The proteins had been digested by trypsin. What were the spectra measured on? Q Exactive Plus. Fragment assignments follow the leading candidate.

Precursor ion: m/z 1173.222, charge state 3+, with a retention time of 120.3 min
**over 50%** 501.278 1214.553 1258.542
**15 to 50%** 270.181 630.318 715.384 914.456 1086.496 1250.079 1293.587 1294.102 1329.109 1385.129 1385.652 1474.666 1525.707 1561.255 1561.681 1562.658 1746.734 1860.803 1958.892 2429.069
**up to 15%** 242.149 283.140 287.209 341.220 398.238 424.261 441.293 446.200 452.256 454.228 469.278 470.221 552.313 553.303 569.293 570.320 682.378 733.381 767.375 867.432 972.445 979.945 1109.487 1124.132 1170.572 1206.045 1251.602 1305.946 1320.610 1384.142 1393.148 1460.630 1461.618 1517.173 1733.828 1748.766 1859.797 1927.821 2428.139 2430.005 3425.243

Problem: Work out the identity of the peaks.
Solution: 501.278 = y4, 630.318 = y5, 767.375 = y6, 914.456 = y7, 1086.496 = y9, 1258.542 = y11, 1460.630 = y13, 1561.681 = y14, 1746.734 = y16, 1859.797 = y17, 1958.892 = y18, 979.945 = y18++, 1109.487 = y21++, 2428.139 = y23, 1214.553 = y23++, 1250.079 = y24++, 1293.587 = y25++, 1329.109 = y26++, 1393.148 = y27++, 1474.666 = y28++, 270.181 = b3, 398.238 = b4, 469.278 = b5, 570.320 = b6, 733.381 = b7, 1206.045 = y23-NH3++, 1320.610 = y26-NH3++, 1384.142 = y27-H2O++, 452.256 = b5-NH3, 552.313 = b6-H2O, 553.303 = b6-NH3, 715.384 = b7-H2O, 1170.572 = b12-NH3, 341.220 = int. LVQ, 470.221 = int. PLSGD, 569.293 = int. PLSGDV, 1860.803 = y17 iso1

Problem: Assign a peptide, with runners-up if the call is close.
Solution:
* GLVQATYQASAPLSGDVLGQTSDGDGDFHEPQTR 99%

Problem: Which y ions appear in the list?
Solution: y4, y5, y6, y7, y9, y11, y13, y14, y16, y17, y18, y21, y23, y24, y25, y26, y27 and y28.

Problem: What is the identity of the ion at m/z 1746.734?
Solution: For m/z 1746.734, the assignment is y16: the last 16 residues (GQTSDGDGDFHEPQTR), charge 1+.

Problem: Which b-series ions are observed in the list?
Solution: b3, b4, b5, b6 and b7.